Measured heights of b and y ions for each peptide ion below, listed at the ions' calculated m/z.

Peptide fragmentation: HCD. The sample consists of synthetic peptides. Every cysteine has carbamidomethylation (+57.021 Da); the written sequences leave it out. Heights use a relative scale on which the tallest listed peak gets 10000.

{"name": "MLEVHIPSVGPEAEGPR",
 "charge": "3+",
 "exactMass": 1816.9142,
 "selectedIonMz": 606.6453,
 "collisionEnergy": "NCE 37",
 "productMz": [175.119,245.132,272.172,305.655,329.193,362.197,374.174,378.188,406.698,454.239,458.236,473.243,529.273,532.284,548.275,610.302,645.332,658.315,723.386,755.368,812.390,820.439,907.471,911.458,998.490,1006.539,1063.560,1095.543,1208.627],
 "y": [1600,2000,800,100,7998,100,1700,3899,400,200,3301,1100,10000,200,300,7402,300,7002,6401,5898,7402,200,1000,1100,1100,100,300,7100,500],
 "ion": ["y1+","b2+","y2+","b5++","y3+","b6++","b3+","y7++","y8++","b8++","y4+","b4+","y5+","b10++","y11++","b5+","b12++","y6+","b6+","y7+","y8+","b7+","b8+","y9+","y10+","b9+","b10+","y11+","y12+"]}

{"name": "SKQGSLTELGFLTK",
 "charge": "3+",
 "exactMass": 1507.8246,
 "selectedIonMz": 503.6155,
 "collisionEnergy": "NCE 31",
 "productMz": [147.113,216.134,248.160,339.713,344.193,351.693,361.245,401.214,416.214,454.758,488.246,508.313,565.334,583.327,601.330,678.419,702.378,711.404,807.461,831.421,908.509],
 "y": [1000,1500,2700,600,500,600,1899,900,200,200,900,1300,10000,600,1700,6001,800,200,3601,2500,1700],
 "ion": ["y1+","b2+","y2+","y6++","b3+","b7++","y3+","b4+","b8++","y8++","b5+","y4+","y5+","y11++","b6+","y6+","b7+","y13++","y7+","b8+","y8+"]}

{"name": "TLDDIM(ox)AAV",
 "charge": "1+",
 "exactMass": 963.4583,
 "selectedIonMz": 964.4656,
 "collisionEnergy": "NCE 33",
 "productMz": [189.123,215.139,330.166,407.196,445.193,520.280,558.277,705.312,776.349],
 "y": [300,5698,2600,1700,10000,200,1801,700,500],
 "ion": ["y2+","b2+","b3+","y4+","b4+","y5+","b5+","b6+","b7+"]}

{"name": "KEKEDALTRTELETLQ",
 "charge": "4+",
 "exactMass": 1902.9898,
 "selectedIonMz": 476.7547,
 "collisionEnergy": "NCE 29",
 "productMz": [147.076,258.145,260.160,315.658,386.240,407.719,434.561,472.256,515.270,536.293,548.953,549.625,586.817,630.309,651.338,701.346,707.880,772.402,814.430,822.926,823.933],
 "y": [10000,200,600,100,200,300,600,1000,2000,200,1200,400,200,300,2100,200,3501,9302,6099,8198,2400],
 "ion": ["y1+","b2+","y2+","b5++","b3+","b7++","b11+++","b12+++","b13+++","b9++","b14+++","y14+++","b10++","b5+","b11++","b6+","b12++","b13++","b7+","b14++","y14++"]}

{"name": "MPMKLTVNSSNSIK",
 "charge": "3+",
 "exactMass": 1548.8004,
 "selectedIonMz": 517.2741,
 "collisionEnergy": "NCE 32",
 "productMz": [147.113,229.101,260.197,318.172,347.229,351.688,401.222,458.243,461.272,488.236,548.304,595.841,601.320,635.336,661.361,702.368,709.887,749.379,801.436,848.447,949.495,1062.579,1190.674],
 "y": [4199,2600,1600,200,400,300,1100,200,900,300,2700,5698,900,6299,3401,1801,10000,9199,300,2900,6699,5498,1700],
 "ion": ["y1+","b2+","y2+","y6++","y3+","b6++","b7++","b8++","y4+","b4+","y5+","y11++","b5+","y6+","y12++","b6+","y13++","y7+","b7+","y8+","y9+","y10+","y11+"]}

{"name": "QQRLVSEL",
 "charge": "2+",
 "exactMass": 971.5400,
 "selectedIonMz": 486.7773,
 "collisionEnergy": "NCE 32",
 "productMz": [132.102,257.124,261.145,263.658,313.193,356.709,413.226,421.230,447.245,526.310,625.378,712.410,716.430,841.453,844.489],
 "y": [10000,400,700,900,800,500,3701,4399,300,3601,7500,5801,2800,9702,1500],
 "ion": ["y1+","b2+","y2+","b4++","b5++","b6++","b3+","b7++","y4+","b4+","b5+","b6+","y6+","b7+","y7+"]}

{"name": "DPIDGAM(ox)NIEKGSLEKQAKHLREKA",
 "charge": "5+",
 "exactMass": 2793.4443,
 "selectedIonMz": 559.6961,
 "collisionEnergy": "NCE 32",
 "productMz": [213.087,218.150,326.171,377.222,403.579,441.198,441.269,476.788,532.306,540.817,575.004,604.865,616.378,655.713,669.386,693.727,725.928,742.739,753.437,766.418,769.444,785.425,797.955,823.767,862.002,926.524],
 "y": [10000,2856,3572,3572,714,2142,1428,1428,5000,2856,2856,3572,2142,2856,4285,7144,1428,6431,5000,3572,2856,6431,5713,8569,2856,2142],
 "ion": ["b2+","y2+","b3+","y6++","y10+++","b4+","y7++","y8++","y14+++","y9++","y15+++","y10++","y5+","y17+++","y11++","y18+++","y12++","y19+++","y6+","y20+++","y13++","y21+++","y14++","y22+++","y15++","y16++"]}

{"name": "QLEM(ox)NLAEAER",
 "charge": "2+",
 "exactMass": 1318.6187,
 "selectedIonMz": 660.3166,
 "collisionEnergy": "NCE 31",
 "productMz": [175.119,242.150,304.162,371.193,375.199,475.224,504.241,575.278,688.362,802.405,949.441,1078.483,1191.567],
 "y": [2500,1500,1000,800,3601,400,4199,10000,3401,5000,2200,3401,300],
 "ion": ["y1+","b2+","y2+","b3+","y3+","y8++","y4+","y5+","y6+","y7+","y8+","y9+","y10+"]}

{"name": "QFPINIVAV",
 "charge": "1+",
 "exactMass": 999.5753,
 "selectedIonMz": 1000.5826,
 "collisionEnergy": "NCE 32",
 "productMz": [189.123,276.134,373.187,486.271,600.314,713.398,725.456,812.466,883.504],
 "y": [1333,10000,8999,3000,7998,7998,6665,4333,2000],
 "ion": ["y2+","b2+","b3+","b4+","b5+","b6+","y7+","b7+","b8+"]}

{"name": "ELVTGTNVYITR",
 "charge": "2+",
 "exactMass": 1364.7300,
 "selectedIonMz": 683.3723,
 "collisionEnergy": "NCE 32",
 "productMz": [175.119,243.134,276.167,342.202,389.251,443.250,512.775,552.314,562.309,651.382,765.425,866.473,923.495,1024.542,1123.611],
 "y": [600,4700,900,500,800,200,100,2300,100,1000,1600,1500,5801,10000,3000],
 "ion": ["y1+","b2+","y2+","b3+","y3+","b4+","y9++","y4+","y10++","y5+","y6+","y7+","y8+","y9+","y10+"]}

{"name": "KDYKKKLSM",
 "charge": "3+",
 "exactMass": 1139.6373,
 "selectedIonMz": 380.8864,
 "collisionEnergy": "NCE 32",
 "productMz": [150.058,237.090,244.129,332.195,367.733,407.193,449.265,452.784,478.269,506.778,535.287,606.364,663.382,734.459],
 "y": [10000,3638,1591,455,682,1364,3410,455,1819,2728,1364,3183,909,1591],
 "ion": ["y1+","y2+","b2+","b5++","y6++","b3+","y7++","b7++","y4+","y8++","b4+","y5+","b5+","y6+"]}

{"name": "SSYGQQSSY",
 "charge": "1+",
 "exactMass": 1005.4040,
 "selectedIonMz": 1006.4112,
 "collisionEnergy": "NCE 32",
 "productMz": [175.071,182.081,269.113,338.135,356.145,395.156,484.204,523.215,612.262,651.273,669.284,738.305,825.337,832.347],
 "y": [2253,4788,6899,4929,2394,8169,6479,10000,845,7324,704,2534,563,1409],
 "ion": ["b2+","y1+","y2+","b3+","y3+","b4+","y4+","b5+","y5+","b6+","y6+","b7+","b8+","y7+"]}

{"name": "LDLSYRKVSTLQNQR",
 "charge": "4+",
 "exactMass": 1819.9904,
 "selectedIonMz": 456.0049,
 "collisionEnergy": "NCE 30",
 "productMz": [175.119,229.118,303.178,417.220,531.634,537.307,545.279,569.976,582.325,658.363,740.405,759.411,846.443,854.460],
 "y": [1000,3701,1899,8599,3601,900,8301,10000,1000,1500,4299,1200,1300,1200],
 "ion": ["y1+","b2+","y2+","y3+","y13+++","y9++","y4+","y14+++","b10++","y5+","y12++","y6+","y7+","y14++"]}